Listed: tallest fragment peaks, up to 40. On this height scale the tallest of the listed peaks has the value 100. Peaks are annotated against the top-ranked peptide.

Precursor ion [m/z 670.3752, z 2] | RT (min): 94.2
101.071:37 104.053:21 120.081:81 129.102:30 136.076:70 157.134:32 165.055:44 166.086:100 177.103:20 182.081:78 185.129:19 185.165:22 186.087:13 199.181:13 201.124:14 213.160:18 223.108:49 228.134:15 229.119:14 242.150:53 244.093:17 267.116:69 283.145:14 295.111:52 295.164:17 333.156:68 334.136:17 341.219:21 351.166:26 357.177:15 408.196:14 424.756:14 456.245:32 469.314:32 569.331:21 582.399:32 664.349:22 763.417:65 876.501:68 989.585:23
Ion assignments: 166.09 = y1 +F, 223.11 = y2 +G, 351.17 = y3 +Q, 295.11 = b2 +MY, 408.20 = b3 +I, 664.35 = b5 +KQ, 763.42 = b6 +V, 876.50 = b7 +I, 989.59 = b8 +I, 333.16 = y3-H2O, 334.14 = y3-NH3, 267.12 = a2, 185.17 = int(VI-CO), 186.09 = int(QG), 213.16 = int(VI), 228.13 = int(QV), 242.15 = int(IQ), 341.22 = int(QVI), 469.31 = int(IKQV), 101.07 = imm(Q), 104.05 = imm(M), 120.08 = imm(F), 136.08 = imm(Y)
Interpretation: MYIKQVIIQGF
How sure: confident, 99%
Modifications: none | Theoretical neutral mass: 1338.7370 Da | Intensity explained: 69% | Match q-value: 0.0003 | Stretches of unproven order: M1-Y2, K4-Q5

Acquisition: Material from Homo sapiens was analysed. Recorded for this sample: material: prefrontal cortex, sarkosyl-insoluble filament extract; clinical group: FTLD-TDP type C; extract: sarkosyl-insoluble, chymotrypsin digest; fraction: 3. Proteolysis was carried out with chymotrypsin. Acquisition details: instrument Q Exactive Plus, fragmentation HCD.